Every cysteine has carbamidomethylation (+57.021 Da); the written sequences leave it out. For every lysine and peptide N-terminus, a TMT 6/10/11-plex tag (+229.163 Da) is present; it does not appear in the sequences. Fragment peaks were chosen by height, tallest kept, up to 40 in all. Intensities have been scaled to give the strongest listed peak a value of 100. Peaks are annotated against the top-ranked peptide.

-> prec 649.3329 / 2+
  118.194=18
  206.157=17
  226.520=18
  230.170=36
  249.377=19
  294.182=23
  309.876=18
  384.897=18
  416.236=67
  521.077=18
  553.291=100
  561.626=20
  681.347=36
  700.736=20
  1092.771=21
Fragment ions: 416.236 [b_2] | 553.291 [b_3] | 681.347 [b_4] | 230.170 [cleaved tag]
Leading candidate: ADHQPLTEAS, probability 0.55
Observed mass: 1296.651 Da

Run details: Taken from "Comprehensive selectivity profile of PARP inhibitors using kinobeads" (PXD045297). The sample material stems from Homo sapiens. Conditions of this sample: material: lysate mix of HEK293, K-562, HepG2 cells and placenta; method: kinobeads pull-down, TMT labelled. Protein digestion was performed with trypsin.